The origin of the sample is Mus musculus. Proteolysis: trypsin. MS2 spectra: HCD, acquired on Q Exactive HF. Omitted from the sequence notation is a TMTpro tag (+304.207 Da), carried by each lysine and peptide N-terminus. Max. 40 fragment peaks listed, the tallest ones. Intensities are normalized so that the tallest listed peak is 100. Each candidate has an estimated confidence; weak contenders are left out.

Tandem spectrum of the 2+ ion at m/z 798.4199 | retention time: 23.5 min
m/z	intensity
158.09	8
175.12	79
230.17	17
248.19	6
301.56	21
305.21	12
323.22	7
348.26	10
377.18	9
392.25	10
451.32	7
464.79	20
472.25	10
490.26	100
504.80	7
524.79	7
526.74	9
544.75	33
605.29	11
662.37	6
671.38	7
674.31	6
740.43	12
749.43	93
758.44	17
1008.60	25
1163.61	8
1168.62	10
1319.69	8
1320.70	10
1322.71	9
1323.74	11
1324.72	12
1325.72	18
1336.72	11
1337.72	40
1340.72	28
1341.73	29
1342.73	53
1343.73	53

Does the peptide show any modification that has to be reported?
Yes, this peptide has phosphorylation on S3.

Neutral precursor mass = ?
M = (m/z − 1.00728) × 2 = 1594.825 Da.

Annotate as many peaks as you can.
175.12: y1 +R
377.18: y3 +SD
490.26: y4 +L
605.29: y5 +D
392.25: b1 +S
158.09: y1-NH3
472.25: y4-H2O
674.31: y6-H3PO4
1008.60: b4-H3PO4
504.80: b4-H3PO4^2
1323.74: b7-H3PO4
662.37: b7-H3PO4^2
749.43: parent-H3PO4^2
305.21: intact tag

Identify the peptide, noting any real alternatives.
SKS(ph)DLSDR [almost certain]

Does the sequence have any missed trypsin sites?
1, located after K2.

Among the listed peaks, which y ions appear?
y1, y3, y4 and y5.

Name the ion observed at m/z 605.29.
The signal at m/z 605.29 is annotated y5: the last 5 residues (DLSDR), charge 1+.